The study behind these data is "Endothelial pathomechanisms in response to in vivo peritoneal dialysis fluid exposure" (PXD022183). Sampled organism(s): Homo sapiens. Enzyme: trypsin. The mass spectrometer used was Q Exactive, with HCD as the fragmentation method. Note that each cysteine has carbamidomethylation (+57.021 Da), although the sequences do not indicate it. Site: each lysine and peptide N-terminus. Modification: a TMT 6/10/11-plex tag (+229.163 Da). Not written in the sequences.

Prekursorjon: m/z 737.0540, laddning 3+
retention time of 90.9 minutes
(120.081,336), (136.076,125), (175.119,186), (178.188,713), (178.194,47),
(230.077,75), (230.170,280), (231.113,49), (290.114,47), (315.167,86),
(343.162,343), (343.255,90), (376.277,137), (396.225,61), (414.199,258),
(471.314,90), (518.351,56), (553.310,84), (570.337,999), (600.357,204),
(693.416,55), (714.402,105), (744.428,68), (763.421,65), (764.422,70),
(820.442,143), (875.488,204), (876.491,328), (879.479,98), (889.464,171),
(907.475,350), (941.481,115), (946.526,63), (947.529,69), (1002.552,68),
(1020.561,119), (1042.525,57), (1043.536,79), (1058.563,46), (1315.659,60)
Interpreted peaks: 175.119 [y1 +R], 570.337 [y5], 941.481 [y9], 1042.525 [y10 +T], 343.255 [b1 +L], 471.314 [b2 +Q], 600.357 [b3 +E], 763.421 [b4 +Y], 820.442 [b5 +G], 907.475 [b6 +S], 1020.561 [b7 +I], 553.310 [y5-NH3], 889.464 [b6-H2O], 1002.552 [b7-H2O], 879.479 [a6], 396.225 [PGLQ internal], 120.081 [Imm-F], 136.076 [Imm-Y], 230.170 [tag ion]
Proposed sequence: LQEYGSIFTGAQDPGLQR
How sure: firm, 99%
Modified residues: only the fixed ones; Error: +1.1 ppm; Order not shown by the fragments: G10-D13, P14-Q17